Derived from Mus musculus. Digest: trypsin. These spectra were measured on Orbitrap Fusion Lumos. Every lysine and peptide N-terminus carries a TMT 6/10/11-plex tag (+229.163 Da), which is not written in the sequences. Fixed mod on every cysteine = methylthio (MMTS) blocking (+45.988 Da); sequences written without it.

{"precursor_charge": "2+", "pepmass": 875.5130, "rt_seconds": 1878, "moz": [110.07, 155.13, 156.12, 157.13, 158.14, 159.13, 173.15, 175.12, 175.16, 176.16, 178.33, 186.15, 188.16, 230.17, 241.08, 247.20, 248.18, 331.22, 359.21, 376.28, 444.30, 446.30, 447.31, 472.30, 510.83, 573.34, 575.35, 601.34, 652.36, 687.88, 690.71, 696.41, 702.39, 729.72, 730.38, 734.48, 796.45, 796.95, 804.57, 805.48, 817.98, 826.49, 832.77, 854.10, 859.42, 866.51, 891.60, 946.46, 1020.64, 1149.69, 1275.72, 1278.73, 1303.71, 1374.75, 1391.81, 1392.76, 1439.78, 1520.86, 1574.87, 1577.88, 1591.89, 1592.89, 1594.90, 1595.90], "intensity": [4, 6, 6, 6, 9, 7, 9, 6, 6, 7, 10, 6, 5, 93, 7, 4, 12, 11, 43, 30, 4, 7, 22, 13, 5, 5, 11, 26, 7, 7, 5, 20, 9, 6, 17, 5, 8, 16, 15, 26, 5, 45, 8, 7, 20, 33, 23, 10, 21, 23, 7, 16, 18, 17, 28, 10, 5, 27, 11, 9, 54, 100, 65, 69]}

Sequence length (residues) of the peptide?
Its length is 9 residues.

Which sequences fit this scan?
Q[+0.9840]LEEESKAK
Confidence: 99%

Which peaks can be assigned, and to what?
376.28 is y1 +K, 447.31 is y2 +A, 804.57 is y3 +K, 891.60 is y4 +S, 446.30 is y4++, 1020.64 is y5 +E, 510.83 is y5++, 1149.69 is y6 +E, 575.35 is y6++, 1278.73 is y7 +E, 1391.81 is y8 +L, 696.41 is y8++, 359.21 is b1 +Q[+0.9840], 472.30 is b2 +L, 601.34 is b3 +E, 730.38 is b4 +E, 859.42 is b5 +E, 946.46 is b6 +S, 1303.71 is b7 +K, 652.36 is b7++, 1374.75 is b8 +A, 687.88 is b8++, 331.22 is a1, 444.30 is a2, 573.34 is a3, 702.39 is a4, 1275.72 is a7, 866.51 is p-H2O++, 230.17 is tag ion

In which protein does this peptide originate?
Myosin-4 (Myh4, Q5SX39), residues 1322 to 1330; number of other genes with the same peptide: 1.

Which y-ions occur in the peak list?
y1, y2, y3, y4, y5, y6, y7 and y8.